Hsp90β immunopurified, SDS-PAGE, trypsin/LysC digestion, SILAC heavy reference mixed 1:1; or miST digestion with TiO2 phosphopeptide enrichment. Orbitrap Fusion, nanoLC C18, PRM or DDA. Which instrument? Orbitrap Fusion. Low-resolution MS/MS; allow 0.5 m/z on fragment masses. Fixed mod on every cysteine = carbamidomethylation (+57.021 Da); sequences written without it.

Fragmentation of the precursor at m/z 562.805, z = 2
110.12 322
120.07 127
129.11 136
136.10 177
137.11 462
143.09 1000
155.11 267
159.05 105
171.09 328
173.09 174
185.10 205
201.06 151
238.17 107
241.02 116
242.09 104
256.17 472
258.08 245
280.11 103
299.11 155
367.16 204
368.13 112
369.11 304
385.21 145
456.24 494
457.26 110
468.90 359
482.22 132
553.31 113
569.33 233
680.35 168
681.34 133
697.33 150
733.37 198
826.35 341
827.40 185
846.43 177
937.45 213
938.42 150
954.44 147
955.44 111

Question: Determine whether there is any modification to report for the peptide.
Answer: Yes. To report: a heavy SILAC label on K10.

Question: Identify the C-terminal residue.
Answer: K (lysine).

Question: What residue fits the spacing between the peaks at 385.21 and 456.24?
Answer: The residue mass of alanine (A) is 71.04, which matches the gap of 71.03.

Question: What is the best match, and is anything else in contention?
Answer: GLQEQIAETK(+8) (0.99)

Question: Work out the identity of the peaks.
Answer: 137.11 -> y(1)-H2O; 143.09 -> a(2); 155.11 -> y(1); 171.09 -> b(2); 238.17 -> y(2)-H2O; 256.17 -> y(2); 299.11 -> b(3); 367.16 -> y(3)-H2O; 385.21 -> y(3); 456.24 -> y(4); 457.26 -> y(4) M+1; 468.90 -> y(8)-H2O 2+; 569.33 -> y(5); 680.35 -> y(6)-NH3; 697.33 -> y(6); 826.35 -> y(7); 827.40 -> y(7) M+1; 937.45 -> y(8)-NH3; 938.42 -> y(8)-NH3 M+1; 954.44 -> y(8); 955.44 -> y(8) M+1

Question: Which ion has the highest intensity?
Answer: The peak at m/z 143.09 is assigned to a(2), which represents the first 2 residues (GL), charge 1+, minus CO.